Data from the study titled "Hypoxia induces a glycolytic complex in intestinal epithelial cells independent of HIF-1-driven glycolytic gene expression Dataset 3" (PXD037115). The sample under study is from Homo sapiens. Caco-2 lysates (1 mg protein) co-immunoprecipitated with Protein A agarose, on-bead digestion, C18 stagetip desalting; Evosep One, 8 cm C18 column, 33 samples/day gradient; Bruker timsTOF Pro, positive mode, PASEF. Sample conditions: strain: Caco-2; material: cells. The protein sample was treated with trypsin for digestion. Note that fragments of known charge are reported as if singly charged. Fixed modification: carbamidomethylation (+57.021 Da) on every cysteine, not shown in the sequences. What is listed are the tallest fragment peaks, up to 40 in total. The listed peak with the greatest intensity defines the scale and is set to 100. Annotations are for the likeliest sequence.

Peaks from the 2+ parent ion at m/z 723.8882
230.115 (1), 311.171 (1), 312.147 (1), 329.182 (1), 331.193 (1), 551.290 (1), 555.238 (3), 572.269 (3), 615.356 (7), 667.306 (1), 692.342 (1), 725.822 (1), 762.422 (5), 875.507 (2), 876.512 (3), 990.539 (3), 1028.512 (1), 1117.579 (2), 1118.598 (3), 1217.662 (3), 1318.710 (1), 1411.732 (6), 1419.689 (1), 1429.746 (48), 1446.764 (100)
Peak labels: 331.19 y3 +PSK; 615.36 y6 +GRA; 762.42 y7 +F; 875.51 y8 +L; 990.54 y9 +D; 1118.60 y10 +Q; 1217.66 y11 +V; 1318.71 y12 +T; 230.12 b2 +QT; 329.18 b3 +V; 572.27 b5 +QD; 551.29 y10-NH3²⁺; 311.17 b3-H2O; 555.24 b5-NH3; 1028.51 b9-NH3; 1446.76 precursor
Proposed sequence: QTVQDLFGRAPSK
Chance of being right: 0.99
Not ruled out: none found
Formula: C63H103N19O20
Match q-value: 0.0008
Protein: Stress-70 protein, mitochondrial (HSPA9, P38646)
Position in protein: 397-409
Taxon: Homo sapiens
Specificity: one end was not made by the enzyme